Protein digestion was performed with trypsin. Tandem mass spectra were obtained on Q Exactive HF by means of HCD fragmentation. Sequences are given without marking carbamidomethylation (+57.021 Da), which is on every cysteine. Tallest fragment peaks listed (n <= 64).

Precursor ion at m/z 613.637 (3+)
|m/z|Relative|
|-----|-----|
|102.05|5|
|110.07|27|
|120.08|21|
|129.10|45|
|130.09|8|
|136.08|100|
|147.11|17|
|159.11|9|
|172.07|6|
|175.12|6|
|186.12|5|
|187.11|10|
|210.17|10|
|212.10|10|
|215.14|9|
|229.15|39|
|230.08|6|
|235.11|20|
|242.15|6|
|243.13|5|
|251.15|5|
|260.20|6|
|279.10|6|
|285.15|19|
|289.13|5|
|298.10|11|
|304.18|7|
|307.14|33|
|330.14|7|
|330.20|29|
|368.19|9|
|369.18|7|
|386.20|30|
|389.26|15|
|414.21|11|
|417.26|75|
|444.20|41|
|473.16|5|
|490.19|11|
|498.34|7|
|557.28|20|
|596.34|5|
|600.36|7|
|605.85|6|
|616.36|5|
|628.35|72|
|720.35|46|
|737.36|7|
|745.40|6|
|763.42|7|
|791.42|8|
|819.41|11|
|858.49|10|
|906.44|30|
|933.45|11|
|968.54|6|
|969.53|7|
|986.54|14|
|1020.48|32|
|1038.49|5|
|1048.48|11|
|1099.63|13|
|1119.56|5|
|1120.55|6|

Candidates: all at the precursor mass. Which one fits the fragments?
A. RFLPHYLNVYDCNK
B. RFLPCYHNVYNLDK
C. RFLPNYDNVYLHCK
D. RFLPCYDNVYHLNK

C. Matched b and y ion counts: 3 for A, 3 for B, 15 for C and 3 for D.

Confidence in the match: 0.99
Peaks accounted for: 110.07: imm(H) | 120.08: imm(F) | 129.10: y(1)-H2O | 130.09: y(1)-NH3 | 136.08: imm(Y) | 147.11: y(1) | 212.10: internal-PN | 230.08: internal-DN | 251.15: internal-LH | 279.10: internal-YD | 289.13: y(2)-H2O | 298.10: internal-HC | 304.18: b(2) | 307.14: y(2) | 389.26: a(3) | 414.21: internal-YLH | 417.26: b(3) | 444.20: y(3) | 490.19: internal-PNYD | 557.28: y(4) | 600.36: a(5) | 628.35: b(5) | 720.35: y(5) | 763.42: a(6) | 791.42: b(6) | 819.41: y(6) | 906.44: b(7) | 933.45: y(7) | 1020.48: b(8) | 1048.48: y(8) | 1119.56: b(9) | 1120.55: b(9) isotope